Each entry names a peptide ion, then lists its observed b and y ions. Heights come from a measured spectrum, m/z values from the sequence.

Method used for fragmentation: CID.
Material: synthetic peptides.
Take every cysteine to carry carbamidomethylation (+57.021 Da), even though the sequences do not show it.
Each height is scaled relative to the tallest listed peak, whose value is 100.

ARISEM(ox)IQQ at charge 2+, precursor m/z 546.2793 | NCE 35
(228.146,4) [b2]
(275.135,11) [y2]
(341.230,4) [b3]
(352.673,4) [b6++]
(388.219,5) [y3]
(409.215,14) [b7++]
(428.262,5) [b4]
(473.245,36) [b8++]
(510.761,4) [y8++]
(535.254,52) [y4]
(557.304,11) [b5]
(664.297,2) [y5]
(704.340,25) [b6]
(751.329,4) [y6]
(817.424,61) [b7]
(864.413,9) [y7]
(945.482,100) [b8]

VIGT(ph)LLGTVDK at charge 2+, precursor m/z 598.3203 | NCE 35
(213.160,14) [b2]
(262.140,5) [y2]
(270.181,2) [b3]
(361.208,4) [y3]
(451.195,4) [b4]
(462.256,11) [y4]
(463.733,10) [y8++]
(492.244,2) [y9++]
(519.277,59) [y5]
(548.786,100) [y10++]
(564.279,5) [b5]
(632.361,41) [y6]
(677.363,4) [b6]
(745.445,13) [y7]
(926.459,3) [y8]
(934.501,1) [b9]
(983.481,73) [y9]
(1049.528,4) [b10]
(1096.565,1) [y10]

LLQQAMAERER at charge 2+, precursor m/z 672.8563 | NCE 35
(227.175,11) [b2]
(304.162,20) [y2]
(355.234,9) [b3]
(396.195,5) [y6++]
(431.714,11) [y7++]
(460.263,54) [y3]
(483.293,8) [b4]
(495.743,8) [y8++]
(521.279,20) [b9++]
(554.330,22) [b5]
(559.772,32) [y9++]
(585.800,7) [b10++]
(589.305,8) [y4]
(616.314,33) [y10++]
(660.342,20) [y5]
(685.370,5) [b6]
(756.407,8) [b7]
(791.383,18) [y6]
(862.420,25) [y7]
(885.450,13) [b8]
(990.479,9) [y8]
(1041.551,25) [b9]
(1118.537,4) [y9]
(1170.594,100) [b10]

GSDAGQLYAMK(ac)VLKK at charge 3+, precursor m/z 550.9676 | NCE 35
(260.088,6) [b3]
(329.237,1) [y5++]
(331.125,12) [b4]
(388.292,2) [y3]
(394.757,1) [y6++]
(430.275,6) [y7++]
(511.807,8) [y8++]
(516.205,1) [b6]
(568.349,11) [y9++]
(629.289,1) [b7]
(632.306,10) [b12++]
(660.889,80) [y11++]
(696.408,47) [y12++]
(753.921,100) [y13++]
(792.352,2) [b8]

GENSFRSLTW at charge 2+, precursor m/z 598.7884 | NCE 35
(187.071,2) [b2]
(205.097,35) [y1]
(301.114,1) [b3]
(306.145,62) [y2]
(388.146,7) [b4]
(419.229,2) [y3]
(496.743,26) [b9++]
(506.261,30) [y4]
(535.215,5) [b5]
(570.278,7) [y9++]
(662.362,20) [y5]
(691.316,17) [b6]
(778.348,5) [b7]
(809.430,15) [y6]
(891.432,94) [b8]
(896.462,9) [y7]
(992.480,100) [b9]
(1010.505,7) [y8]

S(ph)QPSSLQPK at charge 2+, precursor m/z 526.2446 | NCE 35
(244.166,21) [y2]
(296.064,29) [b2]
(372.224,17) [y3]
(378.716,27) [y7++]
(480.149,2) [b4]
(485.308,6) [y4]
(572.340,4) [y5]
(659.372,5) [y6]
(680.265,2) [b6]
(756.425,100) [y7]
(808.324,10) [b7]

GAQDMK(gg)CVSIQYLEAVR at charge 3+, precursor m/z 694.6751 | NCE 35
(257.124,3) [b3]
(274.187,16) [y2]
(294.179,3) [y5++]
(345.224,22) [y3]
(372.151,10) [b4]
(373.169,1) [b6++]
(375.711,6) [y6++]
(439.740,20) [y7++]
(453.184,4) [b7++]
(474.267,59) [y4]
(496.282,22) [y8++]
(502.718,27) [b8++]
(503.192,34) [b5]
(539.798,18) [y9++]
(546.234,13) [b9++]
(587.351,78) [y5]
(589.332,26) [y10++]
(602.776,29) [b10++]
(666.805,89) [b11++]
(669.348,42) [y11++]
(745.330,35) [b6]
(748.337,40) [b12++]
(750.414,100) [y6]
(790.417,65) [y12++]
(804.879,22) [b13++]
(855.937,20) [y13++]
(869.400,20) [b14++]
(878.473,75) [y7]
(905.360,24) [b7]
(913.450,53) [y14++]
(954.453,77) [b16++]
(977.480,14) [y15++]
(991.557,18) [y8]
(1004.429,25) [b8]
(1012.998,2) [y16++]
(1078.589,17) [y9]
(1091.461,19) [b9]
(1177.658,2) [y10]
(1204.545,12) [b10]
(1332.604,2) [b11]

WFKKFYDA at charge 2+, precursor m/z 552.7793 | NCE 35
(205.082,7) [y2]
(295.676,7) [b4++]
(334.155,15) [b2]
(368.145,6) [y3]
(369.210,2) [b5++]
(386.205,6) [y6++]
(450.742,8) [b6++]
(459.740,7) [y7++]
(462.250,66) [b3]
(508.255,100) [b7++]
(515.214,7) [y4]
(590.345,5) [b4]
(643.309,23) [y5]
(737.413,11) [b5]
(771.404,74) [y6]
(900.477,13) [b6]
(918.472,22) [y7]